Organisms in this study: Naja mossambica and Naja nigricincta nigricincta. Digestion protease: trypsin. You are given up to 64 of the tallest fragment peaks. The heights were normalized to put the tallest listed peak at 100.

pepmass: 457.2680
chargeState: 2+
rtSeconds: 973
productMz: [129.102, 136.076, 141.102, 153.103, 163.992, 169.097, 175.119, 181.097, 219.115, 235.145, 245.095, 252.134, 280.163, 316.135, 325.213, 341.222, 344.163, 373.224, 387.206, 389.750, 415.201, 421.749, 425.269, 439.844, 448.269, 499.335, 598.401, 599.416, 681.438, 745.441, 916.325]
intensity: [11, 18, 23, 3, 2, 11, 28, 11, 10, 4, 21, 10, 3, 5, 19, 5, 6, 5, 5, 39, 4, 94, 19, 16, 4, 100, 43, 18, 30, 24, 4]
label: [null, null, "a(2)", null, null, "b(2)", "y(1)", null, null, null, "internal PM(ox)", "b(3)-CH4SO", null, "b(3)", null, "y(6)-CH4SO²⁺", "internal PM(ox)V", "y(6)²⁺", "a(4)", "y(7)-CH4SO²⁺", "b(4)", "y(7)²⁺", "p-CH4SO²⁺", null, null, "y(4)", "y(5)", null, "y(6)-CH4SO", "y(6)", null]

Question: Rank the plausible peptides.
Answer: APM(ox)VPVKR
Certainty: very strong

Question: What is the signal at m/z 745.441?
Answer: That peak, m/z 745.441, is y(6): the last 6 residues (MVPVKR), charge 1+.

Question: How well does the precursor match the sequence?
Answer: The calculated m/z equals 457.2680; accordingly, the error equals -0.1 ppm.

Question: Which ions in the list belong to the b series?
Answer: b2, b3 and b4.